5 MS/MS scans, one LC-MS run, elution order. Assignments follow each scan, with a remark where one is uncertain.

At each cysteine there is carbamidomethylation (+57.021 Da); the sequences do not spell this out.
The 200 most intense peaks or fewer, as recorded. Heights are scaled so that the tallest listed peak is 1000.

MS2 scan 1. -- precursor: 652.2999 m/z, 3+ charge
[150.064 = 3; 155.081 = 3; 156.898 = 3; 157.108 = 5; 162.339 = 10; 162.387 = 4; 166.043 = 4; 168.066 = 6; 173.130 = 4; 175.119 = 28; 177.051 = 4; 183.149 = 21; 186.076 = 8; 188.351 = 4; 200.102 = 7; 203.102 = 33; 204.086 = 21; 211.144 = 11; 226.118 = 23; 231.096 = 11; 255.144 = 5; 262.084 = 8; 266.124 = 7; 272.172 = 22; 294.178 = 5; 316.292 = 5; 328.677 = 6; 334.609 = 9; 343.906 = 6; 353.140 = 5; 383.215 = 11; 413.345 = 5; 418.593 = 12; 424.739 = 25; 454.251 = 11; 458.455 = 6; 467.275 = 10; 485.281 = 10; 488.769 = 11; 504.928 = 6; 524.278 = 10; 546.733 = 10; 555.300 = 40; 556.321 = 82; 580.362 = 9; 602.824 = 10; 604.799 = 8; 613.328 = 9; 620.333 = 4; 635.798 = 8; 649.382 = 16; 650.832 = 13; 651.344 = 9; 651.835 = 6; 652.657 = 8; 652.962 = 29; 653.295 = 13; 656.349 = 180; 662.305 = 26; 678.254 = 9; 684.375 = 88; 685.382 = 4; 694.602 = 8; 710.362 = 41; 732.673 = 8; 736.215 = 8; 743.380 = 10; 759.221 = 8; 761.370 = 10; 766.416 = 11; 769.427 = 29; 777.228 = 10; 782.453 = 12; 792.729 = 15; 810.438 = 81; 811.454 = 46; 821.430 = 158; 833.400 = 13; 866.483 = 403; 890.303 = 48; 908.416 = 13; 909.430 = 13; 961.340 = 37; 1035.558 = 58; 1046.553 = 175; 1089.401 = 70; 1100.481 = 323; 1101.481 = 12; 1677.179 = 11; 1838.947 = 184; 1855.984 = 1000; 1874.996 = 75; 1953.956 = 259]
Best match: KS[Phospho]SM[Oxidation]CSLAQPLTTAAHR (0.50) / KSS[Phospho]M[Oxidation]CSLAQPLTTAAHR (0.25) / KSSM[Oxidation]CS[Phospho]LAQPLTTAAHR (0.20)
Protein match: MTSS1-like protein isoform X3 (mtss1lb, A0A6P6PRI0) | Position in protein: 277-293
Assignments (best match): y8 (866.48), y6 (656.35), b9 (1089.40), b7 (890.30), y5 (555.30), b8 (961.34), y7 (769.43), y1 (175.12), y8-H2O^2 (424.74), y9-H2O^2 (488.77), y3 (383.22), y4 (454.25), b6 (777.23), y10-H2O^2 (524.28), b6-H2O (759.22), y6^2 (328.68), y1-H2O (157.11)

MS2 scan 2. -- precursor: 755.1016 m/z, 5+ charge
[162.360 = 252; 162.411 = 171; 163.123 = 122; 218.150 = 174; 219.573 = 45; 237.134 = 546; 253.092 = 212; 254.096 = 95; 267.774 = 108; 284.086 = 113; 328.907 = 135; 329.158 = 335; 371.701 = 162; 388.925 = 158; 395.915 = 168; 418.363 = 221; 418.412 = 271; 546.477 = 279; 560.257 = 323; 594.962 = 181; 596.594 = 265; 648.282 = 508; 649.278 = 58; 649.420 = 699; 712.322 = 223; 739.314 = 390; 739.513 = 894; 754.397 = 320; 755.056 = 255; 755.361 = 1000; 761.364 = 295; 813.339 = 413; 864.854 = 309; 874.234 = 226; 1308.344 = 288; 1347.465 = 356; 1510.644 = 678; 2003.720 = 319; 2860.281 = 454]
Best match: VHHDAPLS[Phospho]S[Phospho]KEHDDGTNFDYDHDAFLGEDEAK (0.15) / VHHDAPLSS[Phospho]KEHDDGT[Phospho]NFDYDHDAFLGEDEAK (0.15) / VHHDAPLSS[Phospho]KEHDDGTNFDY[Phospho]DHDAFLGEDEAK (0.10) / VHHDAPLS[Phospho]SKEHDDGT[Phospho]NFDYDHDAFLGEDEAK (0.10) / something unlisted (0.50)
Assignments (best match): b2 (237.13), y6 (648.28), b6^2 (329.16), b5 (560.26), y7 (761.36), y2 (218.15)

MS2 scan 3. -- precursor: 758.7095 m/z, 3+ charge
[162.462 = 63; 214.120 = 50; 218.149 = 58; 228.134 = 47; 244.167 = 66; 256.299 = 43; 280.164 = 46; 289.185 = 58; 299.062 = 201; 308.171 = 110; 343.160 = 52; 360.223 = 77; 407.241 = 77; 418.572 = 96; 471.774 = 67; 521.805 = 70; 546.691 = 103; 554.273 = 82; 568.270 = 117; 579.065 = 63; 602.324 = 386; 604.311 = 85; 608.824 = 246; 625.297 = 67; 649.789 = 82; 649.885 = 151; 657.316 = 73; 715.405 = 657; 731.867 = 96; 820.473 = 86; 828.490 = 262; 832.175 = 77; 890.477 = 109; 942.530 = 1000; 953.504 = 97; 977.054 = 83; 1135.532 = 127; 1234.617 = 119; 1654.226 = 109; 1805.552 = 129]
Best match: GIHVVDGTTGS[Phospho]EVNLLNQAAAK (0.40) / GIHVVDGT[Phospho]TGSEVNLLNQAAAK (0.25) / GIHVVDGTT[Phospho]GSEVNLLNQAAAK (0.25)
Protein match: Tetratricopeptide repeat protein 9A-like (LOC113061671, A0A6P6LQK9) | Position in protein: 110-131
Assignments (best match): y9 (942.53), y7 (715.41), y6 (602.32), y8 (828.49), b12-H3PO4 (1135.53), b13-H3PO4 (1234.62), b12-H3PO4^2 (568.27), b3 (308.17), y4 (360.22), b4 (407.24), y9^2 (471.77), y3 (289.19), y2 (218.15), int EVN (343.16), int VN (214.12), int NL (228.13)

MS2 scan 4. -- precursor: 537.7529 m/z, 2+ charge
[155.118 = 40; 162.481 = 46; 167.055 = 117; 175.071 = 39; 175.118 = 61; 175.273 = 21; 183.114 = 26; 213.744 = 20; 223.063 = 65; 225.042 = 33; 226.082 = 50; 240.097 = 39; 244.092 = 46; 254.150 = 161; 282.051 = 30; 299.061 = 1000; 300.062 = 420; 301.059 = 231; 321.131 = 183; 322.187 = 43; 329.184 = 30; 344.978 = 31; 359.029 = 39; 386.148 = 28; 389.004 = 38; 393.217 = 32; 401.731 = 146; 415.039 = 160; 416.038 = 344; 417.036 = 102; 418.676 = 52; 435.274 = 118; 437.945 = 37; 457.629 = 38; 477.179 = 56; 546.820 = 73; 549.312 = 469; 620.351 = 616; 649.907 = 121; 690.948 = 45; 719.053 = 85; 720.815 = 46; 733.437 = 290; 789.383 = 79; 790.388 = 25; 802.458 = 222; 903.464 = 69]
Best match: SSS[Phospho]LANLFR (0.98)
Theoretical neutral mass: 1073.4907 Da | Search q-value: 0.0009 | Protein match: Metabotropic glutamate receptor 1 (LOC113071626, A0A6P6MWG6) | Position in protein: 867-875
Assignments: y5 (620.35), y4 (549.31), y6 (733.44), y7-H3PO4 (802.46), y7-H3PO4^2 (401.73), y3 (435.27), y1 (175.12), b3-H3PO4 (244.09), y2 (322.19), b2 (175.07)

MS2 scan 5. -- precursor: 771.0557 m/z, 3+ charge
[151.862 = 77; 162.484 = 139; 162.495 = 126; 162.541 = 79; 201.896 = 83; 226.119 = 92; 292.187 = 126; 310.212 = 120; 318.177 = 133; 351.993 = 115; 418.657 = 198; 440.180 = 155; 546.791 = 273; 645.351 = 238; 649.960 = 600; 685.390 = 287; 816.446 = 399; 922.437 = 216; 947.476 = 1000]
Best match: RTVTVQMMPQLTS[Phospho]IDVLGNK (0.50) / RTVTVQMMPQLT[Phospho]SIDVLGNK (0.35)
Protein match: G protein-regulated inducer of neurite outgrowth 3-like (LOC113046535, A0A6P6JTH0) | Position in protein: 9-28
Assignments (best match): b8 (947.48), b7 (816.45), b6 (685.39), y6 (645.35), y3 (318.18), int PQ (226.12)

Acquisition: Source organism: Carassius carassius. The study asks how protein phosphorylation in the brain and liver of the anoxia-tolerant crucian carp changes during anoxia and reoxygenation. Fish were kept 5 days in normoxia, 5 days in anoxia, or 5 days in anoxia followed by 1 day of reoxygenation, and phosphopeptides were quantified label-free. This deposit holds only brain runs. Sample details: material: brain; extract: phosphopeptides (TiO2 enrichment). Cleaved with trypsin. The spectra were recorded on Q Exactive.